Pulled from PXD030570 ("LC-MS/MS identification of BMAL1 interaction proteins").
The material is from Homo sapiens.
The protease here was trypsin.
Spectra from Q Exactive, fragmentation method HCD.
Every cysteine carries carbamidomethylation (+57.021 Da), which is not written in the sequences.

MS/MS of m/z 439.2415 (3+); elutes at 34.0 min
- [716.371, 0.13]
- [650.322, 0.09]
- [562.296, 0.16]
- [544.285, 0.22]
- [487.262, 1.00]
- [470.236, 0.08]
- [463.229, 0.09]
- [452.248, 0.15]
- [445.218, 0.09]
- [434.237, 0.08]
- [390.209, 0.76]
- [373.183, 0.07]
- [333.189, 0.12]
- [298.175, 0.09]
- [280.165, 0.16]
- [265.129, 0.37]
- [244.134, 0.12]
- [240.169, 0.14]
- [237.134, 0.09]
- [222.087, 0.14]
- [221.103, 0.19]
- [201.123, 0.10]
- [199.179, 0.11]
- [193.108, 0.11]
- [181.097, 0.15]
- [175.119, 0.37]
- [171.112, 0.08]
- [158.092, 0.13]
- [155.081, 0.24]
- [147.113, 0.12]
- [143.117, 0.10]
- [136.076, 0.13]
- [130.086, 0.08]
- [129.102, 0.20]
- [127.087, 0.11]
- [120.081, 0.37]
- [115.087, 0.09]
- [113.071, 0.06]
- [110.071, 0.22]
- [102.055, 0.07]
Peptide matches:
  [+26.0157]-THPTVPGIPGGTR (80%)
Peak annotations: 110.071 immonium H | 127.087 int(PG-CO) | 143.117 int(GI-CO) | 155.081 int(PG) | 158.092 y1-NH3 | 171.112 int(GI) | 175.119 y1 | 201.123 int(TV) | 237.134 a2 | 244.134 y5++ | 265.129 b2 | 280.165 int(PTV-H2O) | 298.175 int(PTV) | 333.189 y3 | 373.183 y4-NH3 | 390.209 y4 | 445.218 b4-H2O | 452.248 int(PTVPG) | 463.229 b4 | 470.236 y5-NH3 | 487.262 y5 | 544.285 b5-H2O | 562.296 b5 | 716.371 b7